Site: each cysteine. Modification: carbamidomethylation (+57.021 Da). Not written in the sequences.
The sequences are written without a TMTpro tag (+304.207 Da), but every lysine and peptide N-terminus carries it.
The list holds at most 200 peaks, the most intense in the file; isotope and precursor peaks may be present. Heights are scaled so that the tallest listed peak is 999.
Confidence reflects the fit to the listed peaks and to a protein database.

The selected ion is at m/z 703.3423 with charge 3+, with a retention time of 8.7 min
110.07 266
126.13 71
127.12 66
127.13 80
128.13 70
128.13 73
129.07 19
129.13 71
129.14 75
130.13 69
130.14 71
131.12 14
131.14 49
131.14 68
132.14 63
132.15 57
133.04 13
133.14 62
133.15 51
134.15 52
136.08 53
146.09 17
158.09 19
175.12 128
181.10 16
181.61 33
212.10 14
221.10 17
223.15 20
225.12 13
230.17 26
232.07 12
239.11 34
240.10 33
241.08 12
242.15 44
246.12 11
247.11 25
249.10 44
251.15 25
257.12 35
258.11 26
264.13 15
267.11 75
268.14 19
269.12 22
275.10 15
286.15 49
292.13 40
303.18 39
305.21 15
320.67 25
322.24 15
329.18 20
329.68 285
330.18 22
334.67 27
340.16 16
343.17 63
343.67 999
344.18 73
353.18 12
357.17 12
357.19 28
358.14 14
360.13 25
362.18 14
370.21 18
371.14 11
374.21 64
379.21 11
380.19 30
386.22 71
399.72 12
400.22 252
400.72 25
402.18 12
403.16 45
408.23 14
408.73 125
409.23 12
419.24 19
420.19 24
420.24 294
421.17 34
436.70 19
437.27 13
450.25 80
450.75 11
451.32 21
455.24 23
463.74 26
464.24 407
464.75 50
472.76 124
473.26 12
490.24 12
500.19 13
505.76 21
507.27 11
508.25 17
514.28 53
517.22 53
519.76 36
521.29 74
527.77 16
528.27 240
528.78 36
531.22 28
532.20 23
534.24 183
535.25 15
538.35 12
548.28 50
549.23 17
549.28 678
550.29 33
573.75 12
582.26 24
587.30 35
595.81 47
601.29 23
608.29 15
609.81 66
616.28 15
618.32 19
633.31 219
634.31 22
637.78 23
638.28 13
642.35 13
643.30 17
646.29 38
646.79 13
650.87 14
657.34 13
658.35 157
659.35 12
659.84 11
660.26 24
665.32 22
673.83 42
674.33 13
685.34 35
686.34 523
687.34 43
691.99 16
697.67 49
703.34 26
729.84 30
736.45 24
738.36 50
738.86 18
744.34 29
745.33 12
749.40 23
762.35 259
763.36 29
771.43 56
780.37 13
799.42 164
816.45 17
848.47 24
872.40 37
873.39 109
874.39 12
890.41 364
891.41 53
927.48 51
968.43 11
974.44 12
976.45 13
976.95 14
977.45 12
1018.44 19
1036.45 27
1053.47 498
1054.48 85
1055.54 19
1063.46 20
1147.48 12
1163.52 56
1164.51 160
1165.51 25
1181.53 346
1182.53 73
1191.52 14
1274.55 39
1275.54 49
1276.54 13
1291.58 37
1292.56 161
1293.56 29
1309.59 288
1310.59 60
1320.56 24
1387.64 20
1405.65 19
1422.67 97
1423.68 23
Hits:
1) DEHLQQYQEVCAQR (prob. 0.99)
Formula: C82[13C]7H139N25[15N]2O30S; Calculated mass: 2107.0077 Da; Precursor error: -1.3 ppm; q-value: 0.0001; Taxon: Homo sapiens; Stretches of unproven order: none
Identified fragments:
- 110.07: imm. H
- 126.13: tag reporter
- 127.12: tag reporter
- 127.13: tag reporter
- 128.13: tag reporter
- 128.13: tag reporter
- 129.13: tag reporter
- 129.14: tag reporter
- 130.13: tag reporter
- 130.14: tag reporter
- 131.14: tag reporter
- 131.14: tag reporter
- 132.14: tag reporter
- 132.15: tag reporter
- 133.04: imm. C(cam)
- 133.14: tag reporter
- 133.15: tag reporter
- 134.15: tag reporter
- 136.08: imm. Y
- 158.09: y1-NH3
- 175.12: y1
- 223.15: internal HL-CO
- 232.07: internal CA
- 239.11: internal EH-CO
- 240.10: internal QE-H2O
- 242.15: internal LQ
- 249.10: internal EH-H2O
- 251.15: internal HL
- 257.12: internal QQ
- 258.11: internal QE
- 264.13: internal QY-CO
- 267.11: internal EH
- 286.15: y2-NH3
- 292.13: internal QY
- 303.18: y2
- 305.21: whole tag
- 334.67: b3-H2O++
- 343.67: b3++
- 344.18: b3++ iso1
- 357.17: internal QEV
- 357.19: y3-NH3
- 360.13: internal CAQ
- 362.18: internal EHL-H2O
- 370.21: internal LQQ
- 374.21: y3
- 379.21: internal HLQ
- 380.19: internal EHL
- 400.22: b4++
- 400.72: b4++ iso1
- 403.16: internal YQE-H2O
- 420.19: internal QQY
- 420.24: b1
- 421.17: internal YQE
- 436.70: y7-H2O++
- 455.24: b5-H2O++
- 464.24: b5++
- 464.75: b5++ iso1
- 507.27: internal HLQQ
- 508.25: internal EHLQ
- 517.22: y4-NH3
- 519.76: b6-NH3++
- 521.29: a2
- 528.27: b6++
- 528.78: b6++ iso1
- 534.24: y4
- 535.25: y4 iso1
- 549.23: internal QYQE
- 549.28: b2
- 550.29: b2 iso1
- 582.26: y9-H2O++
- 601.29: b7-NH3++
- 609.81: b7++
- 616.28: y5-NH3
- 633.31: y5
- 634.31: y5 iso1
- 646.29: y10-H2O++
- 646.79: y10-H2O++ iso1
- 658.35: a3
- 659.35: a3 iso1
- 665.32: b8-NH3++
- 673.83: b8++
- 674.33: b8++ iso1
- 686.34: b3
- 687.34: b3 iso1
- 697.67: precursor-NH3+++
- 703.34: precursor+++
- 729.84: b9-NH3++
- 738.36: b9++
- 738.86: b9++ iso1
- 744.34: y6-H2O
- 745.33: y6-NH3
- 762.35: y6
- 763.36: y6 iso1
- 771.43: a4
- 780.37: y12++
- 799.42: b4
- 872.40: y7-H2O
- 873.39: y7-NH3
- 874.39: y7-NH3 iso1
- 890.41: y7
- 891.41: y7 iso1
- 927.48: b5
- 1036.45: y8-NH3
- 1053.47: y8
- 1054.48: y8 iso1
- 1055.54: b6
- 1163.52: y9-H2O
- 1164.51: y9-NH3
- 1165.51: y9-NH3 iso1
- 1181.53: y9
- 1182.53: y9 iso1
- 1291.58: y10-H2O
- 1292.56: y10-NH3
- 1293.56: y10-NH3 iso1
- 1309.59: y10
- 1310.59: y10 iso1
- 1405.65: y11-NH3
- 1422.67: y11
- 1423.68: y11 iso1

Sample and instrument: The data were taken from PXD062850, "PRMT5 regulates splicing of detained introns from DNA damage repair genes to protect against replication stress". organism=Homo sapiens. Sample conditions: material: Merkel cell carcinoma cells. The digestion used trypsin. Note that the data were acquired on Orbitrap Eclipse with HCD fragmentation.